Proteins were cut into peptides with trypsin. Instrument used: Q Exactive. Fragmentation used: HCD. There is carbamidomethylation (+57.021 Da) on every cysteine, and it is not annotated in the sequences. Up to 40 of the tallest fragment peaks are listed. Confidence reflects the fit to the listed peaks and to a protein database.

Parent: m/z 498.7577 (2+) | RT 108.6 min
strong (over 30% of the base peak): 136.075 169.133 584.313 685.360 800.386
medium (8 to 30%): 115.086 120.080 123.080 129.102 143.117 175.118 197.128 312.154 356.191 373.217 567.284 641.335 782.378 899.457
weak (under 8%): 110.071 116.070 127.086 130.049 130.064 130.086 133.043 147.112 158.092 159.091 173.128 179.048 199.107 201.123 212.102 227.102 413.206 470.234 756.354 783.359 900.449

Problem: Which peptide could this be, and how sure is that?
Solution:
- PVDTPNPTR - confident, 99%

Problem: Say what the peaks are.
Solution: 169.13: a2, 800.39: y7, 685.36: y6, 584.31: y5, 899.46: y8, 197.13: b2, 175.12: y1, 312.15: b3, 356.19: y3-NH3, 782.38: y7-H2O, 373.22: y3, 567.28: y5-NH3, 470.23: y4-NH3, 212.10: internal PN, 783.36: y7-NH3, 199.11: internal TP, 413.21: b4, 158.09: y1-NH3

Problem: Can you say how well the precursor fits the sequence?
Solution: Theoretical m/z 498.7591; mass error -2.8 ppm.

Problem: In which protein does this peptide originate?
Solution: Antileukoproteinase (SLPI, P03973, Homo sapiens), residues 75 to 83.

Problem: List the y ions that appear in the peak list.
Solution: y1, y3, y5, y6, y7 and y8.

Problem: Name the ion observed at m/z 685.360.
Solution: For m/z 685.360, the assignment is y6: the last 6 residues (TPNPTR), charge 1+.